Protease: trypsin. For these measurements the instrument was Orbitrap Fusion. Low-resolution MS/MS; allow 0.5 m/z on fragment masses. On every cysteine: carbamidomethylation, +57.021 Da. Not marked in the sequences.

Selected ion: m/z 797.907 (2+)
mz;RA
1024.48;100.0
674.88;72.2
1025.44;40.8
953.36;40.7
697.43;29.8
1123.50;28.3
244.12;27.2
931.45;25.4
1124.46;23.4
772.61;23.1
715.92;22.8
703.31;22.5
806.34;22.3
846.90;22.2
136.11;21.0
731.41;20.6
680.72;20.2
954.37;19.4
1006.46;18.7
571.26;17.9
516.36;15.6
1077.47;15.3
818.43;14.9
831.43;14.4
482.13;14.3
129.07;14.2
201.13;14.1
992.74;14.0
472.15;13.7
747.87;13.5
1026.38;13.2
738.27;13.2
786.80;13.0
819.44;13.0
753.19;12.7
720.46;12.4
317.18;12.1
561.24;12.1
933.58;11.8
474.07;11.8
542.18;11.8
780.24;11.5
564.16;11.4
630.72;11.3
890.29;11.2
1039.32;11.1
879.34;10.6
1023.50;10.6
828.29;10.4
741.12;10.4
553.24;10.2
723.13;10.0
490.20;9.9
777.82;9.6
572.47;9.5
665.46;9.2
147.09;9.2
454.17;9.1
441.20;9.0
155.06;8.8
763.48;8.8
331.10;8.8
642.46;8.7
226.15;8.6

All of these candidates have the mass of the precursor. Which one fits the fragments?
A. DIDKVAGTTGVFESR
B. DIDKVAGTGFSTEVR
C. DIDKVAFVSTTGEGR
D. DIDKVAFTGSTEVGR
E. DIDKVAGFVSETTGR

Choose D, DIDKVAFTGSTEVGR.

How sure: very high
What each peak is: 1024.48 is y10; 674.88 is y13-H2O++; 1025.44 is y10 isotope; 953.36 is y9; 1123.50 is y11; 1124.46 is y11 isotope; 806.34 is y8; 954.37 is y9 isotope; 1006.46 is y10-H2O or a10; 571.26 is b5; 201.13 is a2; 472.15 is b4; 561.24 is y5; 553.24 is b5-H2O; 454.17 is b4-H2O; 331.10 is y3